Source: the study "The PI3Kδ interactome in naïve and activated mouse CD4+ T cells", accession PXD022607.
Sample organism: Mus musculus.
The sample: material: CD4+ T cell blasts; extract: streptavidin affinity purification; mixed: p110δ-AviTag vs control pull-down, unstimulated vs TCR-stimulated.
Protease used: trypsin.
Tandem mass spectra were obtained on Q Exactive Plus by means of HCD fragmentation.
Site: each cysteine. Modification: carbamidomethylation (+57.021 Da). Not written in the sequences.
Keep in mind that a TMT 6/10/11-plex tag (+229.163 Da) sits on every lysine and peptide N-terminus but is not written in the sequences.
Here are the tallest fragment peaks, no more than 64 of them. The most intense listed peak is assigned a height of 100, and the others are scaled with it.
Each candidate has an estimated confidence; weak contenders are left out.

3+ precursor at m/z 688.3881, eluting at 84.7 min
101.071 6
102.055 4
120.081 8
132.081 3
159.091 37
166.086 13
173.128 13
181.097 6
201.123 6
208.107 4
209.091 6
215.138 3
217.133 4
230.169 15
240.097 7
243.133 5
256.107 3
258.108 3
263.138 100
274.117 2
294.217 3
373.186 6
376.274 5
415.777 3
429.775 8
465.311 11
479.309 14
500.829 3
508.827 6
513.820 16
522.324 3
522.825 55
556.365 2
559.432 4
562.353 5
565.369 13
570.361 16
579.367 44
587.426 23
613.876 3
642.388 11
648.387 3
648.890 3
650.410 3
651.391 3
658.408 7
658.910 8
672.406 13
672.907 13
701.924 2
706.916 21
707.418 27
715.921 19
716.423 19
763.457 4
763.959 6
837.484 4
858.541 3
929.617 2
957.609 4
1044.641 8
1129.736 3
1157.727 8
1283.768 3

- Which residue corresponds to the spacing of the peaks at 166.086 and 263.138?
  gap=97.052; residue=proline (P); residue mass=97.053

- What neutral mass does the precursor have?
  Mass (neutral) 2062.142 Da, computed as (m/z − 1.00728) × 3.

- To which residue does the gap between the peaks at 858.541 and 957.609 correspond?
  The peaks are 99.068 apart, matching valine (V) with residue mass 99.068.

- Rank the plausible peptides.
  KPSSVSLWSLEQPF (high, 99%)

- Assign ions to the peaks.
  166.086: y1+ | 263.138: y2+ | 587.426: b1+ | 294.217: b1++ | 858.541: b4+ | 429.775: b4++ | 957.609: b5+ | 479.309: b5++ | 1044.641: b6+ | 522.825: b6++ | 1157.727: b7+ | 579.367: b7++ | 672.406: b8++ | 715.921: b9++ | 373.186: y3-H2O+ | 513.820: b6-H2O++ | 570.361: b7-H2O++ | 706.916: b9-H2O++ | 763.457: b10-H2O++ | 559.432: a1+ | 929.617: a5+ | 1129.736: a7+ | 173.128: internal SL-CO | 201.123: internal SL | 215.138: internal LE-CO | 240.097: internal EQ-H2O | 243.133: internal LE | 256.107: internal WS-H2O | 258.108: internal EQ | 274.117: internal WS | 101.071: imm Q | 102.055: imm E | 120.081: imm F | 159.091: imm W | 230.169: cleaved tag | 672.907: b8++ M+1 | 707.418: b9-H2O++ M+1 | 716.423: b9++ M+1 | 763.959: b10-H2O++ M+1